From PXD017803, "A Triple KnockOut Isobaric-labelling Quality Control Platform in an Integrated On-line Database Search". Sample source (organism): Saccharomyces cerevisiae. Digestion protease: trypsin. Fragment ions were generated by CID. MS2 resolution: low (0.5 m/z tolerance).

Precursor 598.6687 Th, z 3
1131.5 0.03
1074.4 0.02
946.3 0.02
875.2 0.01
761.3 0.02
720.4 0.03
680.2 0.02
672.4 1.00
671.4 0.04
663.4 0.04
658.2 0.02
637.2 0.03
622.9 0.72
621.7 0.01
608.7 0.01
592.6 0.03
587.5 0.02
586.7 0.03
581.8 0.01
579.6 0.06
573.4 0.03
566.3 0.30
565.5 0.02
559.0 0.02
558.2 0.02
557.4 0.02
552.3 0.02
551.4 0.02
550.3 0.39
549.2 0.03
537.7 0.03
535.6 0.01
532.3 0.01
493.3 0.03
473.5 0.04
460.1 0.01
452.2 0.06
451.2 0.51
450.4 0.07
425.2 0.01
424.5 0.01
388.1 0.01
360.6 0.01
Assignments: 451.2 (y1 +K(+304.21)), 550.3 (y2 +V), 663.4 (y3 +L), 720.4 (y4 +G), 946.3 (b5), 1074.4 (b6 +Q), 537.7 (b6 2+), 1131.5 (b7 +G), 566.3 (b7 2+), 622.9 (b8 2+ +L), 672.4 (b9 2+ +V), 592.6 (precursor-H2O 3+), 452.2 (y1 isotope), 551.4 (y2 isotope)
Proposed peptide: (+304.21)-EYYDAQGLVK(+304.21) (confident, 99%)
Calculated monoisotopic mass: 1792.9821 Da | Precursor mass error: +1.2 ppm | Bonds covered: 5 of 9 | Protein match: Glycolipid 2-alpha-mannosyltransferase (KRE2, P27809) | Residues whose order the peaks leave open: E1-A5